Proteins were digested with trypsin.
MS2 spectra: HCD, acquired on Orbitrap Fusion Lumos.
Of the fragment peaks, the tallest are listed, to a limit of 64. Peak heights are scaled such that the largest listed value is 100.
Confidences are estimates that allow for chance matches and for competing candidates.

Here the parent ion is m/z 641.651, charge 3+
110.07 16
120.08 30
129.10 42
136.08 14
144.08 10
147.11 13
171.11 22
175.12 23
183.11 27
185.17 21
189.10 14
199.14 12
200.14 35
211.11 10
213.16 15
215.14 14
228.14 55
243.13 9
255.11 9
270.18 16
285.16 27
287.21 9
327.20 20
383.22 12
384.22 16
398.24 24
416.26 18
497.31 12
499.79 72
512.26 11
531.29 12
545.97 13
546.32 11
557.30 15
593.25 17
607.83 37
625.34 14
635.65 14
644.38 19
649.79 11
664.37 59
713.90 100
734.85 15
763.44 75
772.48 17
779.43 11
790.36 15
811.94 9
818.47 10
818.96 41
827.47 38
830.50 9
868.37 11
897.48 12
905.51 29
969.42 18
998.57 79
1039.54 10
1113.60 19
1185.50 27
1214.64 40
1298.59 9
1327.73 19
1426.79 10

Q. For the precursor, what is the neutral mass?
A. 1921.931 Da, found by subtracting 1.00728 from the m/z and multiplying the difference by 3.

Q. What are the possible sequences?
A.
- QVVQGLLSETY(+79.97)LEAHR, firm

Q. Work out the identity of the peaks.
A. 228.14 [b2], 200.14 [a2], 1185.50 [y9], 285.16 [internal VQG], 398.24 [internal VQGL], 175.12 [y1], 327.20 [b3], 969.42 [y7], 593.25 [y9(2+)], 384.22 [internal VVQG], 110.07 [immonium H], 734.85 [y12(2+)], 790.36 [y13-NH3(2+)], 136.08 [immonium Y], 625.34 [y5], 635.65 [prec-H2O(3+)], 383.22 [y3], 868.37 [y6], 512.26 [y4], 649.79 [y10(2+)], 211.11 [b2-NH3], 1298.59 [b11]